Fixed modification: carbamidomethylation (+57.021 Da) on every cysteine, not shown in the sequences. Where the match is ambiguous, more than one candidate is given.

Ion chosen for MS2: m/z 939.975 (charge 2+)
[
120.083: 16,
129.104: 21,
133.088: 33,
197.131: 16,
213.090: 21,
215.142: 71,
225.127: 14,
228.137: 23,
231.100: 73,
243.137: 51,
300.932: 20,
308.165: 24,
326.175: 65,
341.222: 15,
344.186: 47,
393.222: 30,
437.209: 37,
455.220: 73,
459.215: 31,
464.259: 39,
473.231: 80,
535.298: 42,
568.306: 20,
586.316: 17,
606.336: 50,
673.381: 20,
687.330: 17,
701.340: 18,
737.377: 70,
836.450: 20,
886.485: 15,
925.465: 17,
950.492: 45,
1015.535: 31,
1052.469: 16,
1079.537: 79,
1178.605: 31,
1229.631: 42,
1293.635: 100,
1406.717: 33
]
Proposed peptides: {"EITEIDVENVMAAAM(+15.99)VK": "99%"}
Chemical formula: C79H135N19O29S2; Explained intensity: 83%; Bonds covered: 13 of 16; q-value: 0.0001; Taxon: Carnobacterium maltaromaticum
Fragment assignments: {"393.222": "y3", "464.259": "y4", "535.298": "y5", "606.336": "y6", "737.377": "y7", "836.450": "y8", "950.492": "y9", "1079.537": "y10", "1178.605": "y11", "1293.635": "y12", "1406.717": "y13", "243.137": "b2", "344.186": "b3", "473.231": "b4", "586.316": "b5", "701.340": "b6", "129.104": "y1-H2O", "673.381": "y7-CH4SO", "1015.535": "y10-CH4SO", "1229.631": "y12-CH4SO", "225.127": "b2-H2O", "326.175": "b3-H2O", "455.220": "b4-H2O", "568.306": "b5-H2O", "215.142": "a2", "213.090": "internal-TE-H2O", "231.100": "internal-TE", "459.215": "internal-TEID"}

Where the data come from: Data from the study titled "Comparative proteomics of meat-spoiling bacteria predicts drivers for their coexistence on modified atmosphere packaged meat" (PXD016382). Recorded for this sample: material: bacterial cells; medium: meat simulation medium; time: exponential growth phase. Proteins were subjected to digestion with trypsin. Spectra from Q Exactive HF-X, fragmentation method HCD.